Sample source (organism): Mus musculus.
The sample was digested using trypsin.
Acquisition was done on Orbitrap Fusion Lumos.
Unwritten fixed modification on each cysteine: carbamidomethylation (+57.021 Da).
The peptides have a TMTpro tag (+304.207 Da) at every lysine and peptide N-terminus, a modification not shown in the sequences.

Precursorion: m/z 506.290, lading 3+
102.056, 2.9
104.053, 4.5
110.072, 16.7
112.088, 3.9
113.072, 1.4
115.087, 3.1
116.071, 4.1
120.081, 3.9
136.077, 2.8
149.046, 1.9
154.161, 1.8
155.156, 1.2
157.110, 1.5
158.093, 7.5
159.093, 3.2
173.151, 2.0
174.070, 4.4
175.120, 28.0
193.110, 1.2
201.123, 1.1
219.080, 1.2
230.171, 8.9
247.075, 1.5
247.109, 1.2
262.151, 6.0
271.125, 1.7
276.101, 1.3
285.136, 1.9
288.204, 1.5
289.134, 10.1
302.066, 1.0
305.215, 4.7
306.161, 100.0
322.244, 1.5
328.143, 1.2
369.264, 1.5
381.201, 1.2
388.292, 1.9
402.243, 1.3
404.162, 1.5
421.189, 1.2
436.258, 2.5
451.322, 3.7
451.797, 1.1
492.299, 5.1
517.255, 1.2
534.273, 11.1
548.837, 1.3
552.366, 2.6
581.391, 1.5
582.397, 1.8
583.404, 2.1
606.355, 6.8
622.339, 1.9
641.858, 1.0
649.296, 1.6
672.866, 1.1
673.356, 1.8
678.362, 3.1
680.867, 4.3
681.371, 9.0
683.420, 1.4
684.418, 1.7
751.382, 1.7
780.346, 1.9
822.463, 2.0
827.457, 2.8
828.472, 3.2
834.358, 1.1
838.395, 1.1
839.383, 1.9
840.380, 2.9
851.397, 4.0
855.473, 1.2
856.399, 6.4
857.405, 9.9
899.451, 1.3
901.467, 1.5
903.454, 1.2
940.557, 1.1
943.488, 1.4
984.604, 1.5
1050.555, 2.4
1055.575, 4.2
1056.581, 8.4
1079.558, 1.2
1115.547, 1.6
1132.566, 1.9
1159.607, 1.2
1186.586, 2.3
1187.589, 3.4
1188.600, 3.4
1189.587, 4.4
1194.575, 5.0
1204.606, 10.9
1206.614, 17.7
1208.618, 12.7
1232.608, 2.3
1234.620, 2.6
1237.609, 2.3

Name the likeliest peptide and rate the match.
KMDLDMR - 0.99

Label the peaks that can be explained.
immonium M = 104.053 | immonium R-NH3 = 112.088 | y1-H2O = 157.110 | y1-NH3 = 158.093 | y1 = 175.120 | int MD-CO = 219.080 | int MD = 247.075 | y2-NH3 = 289.134 | intact tag = 305.215 | y2 = 306.161 | b1²⁺ = 369.264 | y3-NH3 = 404.162 | y3 = 421.189 | b3²⁺ = 492.299 | y4 = 534.273 | b4²⁺ = 548.837 | b5²⁺ = 606.355 | y5 = 649.296 | y6 = 780.346

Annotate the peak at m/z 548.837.
The ion observed at m/z 548.837 is b4²⁺. It represents the first 4 residues (KMDL), charge 2+.

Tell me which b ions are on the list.
b1, b3, b4 and b5.

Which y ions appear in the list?
y1, y2, y3, y4, y5 and y6.

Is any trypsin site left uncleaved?
No cut occurred after K1, so the count is 1.